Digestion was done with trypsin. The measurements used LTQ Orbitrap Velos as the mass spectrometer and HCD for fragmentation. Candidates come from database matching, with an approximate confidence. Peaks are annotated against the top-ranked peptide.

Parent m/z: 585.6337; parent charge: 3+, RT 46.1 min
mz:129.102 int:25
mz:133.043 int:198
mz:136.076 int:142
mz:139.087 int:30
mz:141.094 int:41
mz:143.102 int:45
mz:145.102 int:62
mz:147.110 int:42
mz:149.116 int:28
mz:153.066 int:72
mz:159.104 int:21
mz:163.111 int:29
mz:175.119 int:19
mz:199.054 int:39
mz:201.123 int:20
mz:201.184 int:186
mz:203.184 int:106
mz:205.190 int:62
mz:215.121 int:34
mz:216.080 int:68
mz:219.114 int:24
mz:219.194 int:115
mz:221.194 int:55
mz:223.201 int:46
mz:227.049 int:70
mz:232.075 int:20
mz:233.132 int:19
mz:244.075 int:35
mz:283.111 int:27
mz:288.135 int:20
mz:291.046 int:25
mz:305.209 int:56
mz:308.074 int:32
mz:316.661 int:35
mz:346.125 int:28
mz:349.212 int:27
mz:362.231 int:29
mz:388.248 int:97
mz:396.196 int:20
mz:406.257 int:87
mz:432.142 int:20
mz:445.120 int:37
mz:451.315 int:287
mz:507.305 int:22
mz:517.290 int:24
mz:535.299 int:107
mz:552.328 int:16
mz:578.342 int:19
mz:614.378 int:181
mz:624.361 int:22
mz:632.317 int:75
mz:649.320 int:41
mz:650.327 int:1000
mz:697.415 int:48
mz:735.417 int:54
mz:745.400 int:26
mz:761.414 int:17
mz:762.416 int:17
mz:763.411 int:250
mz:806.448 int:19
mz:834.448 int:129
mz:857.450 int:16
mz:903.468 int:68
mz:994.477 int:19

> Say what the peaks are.
451.315 = y1 +K[+304.2054]; 614.378 = y2 +Y; 761.414 = y3 +M[+15.9949]; 406.257 = b1 +[+304.2054]-T; 535.299 = b2 +E; 650.327 = b3 +D; 763.411 = b4 +L; 834.448 = b5 +A; 994.477 = b6 +C[+57.0215]; 697.415 = y3-CH4SO; 857.450 = y4-CH4SO; 517.290 = b2-H2O; 632.317 = b3-H2O; 745.400 = b4-H2O; 507.305 = a2; 735.417 = a4; 806.448 = a5; 232.075 = internal AC[+57.0215]; 308.074 = internal C[+57.0215]M[+15.9949]; 133.043 = imm(C(cam)); 136.076 = imm(Y); 305.209 = cleaved tag

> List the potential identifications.
[+304.2054]-TEDLAC[+57.0215]M[+15.9949]YK[+304.2054]
Assignment confidence: 0.99

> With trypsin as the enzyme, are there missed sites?
None present.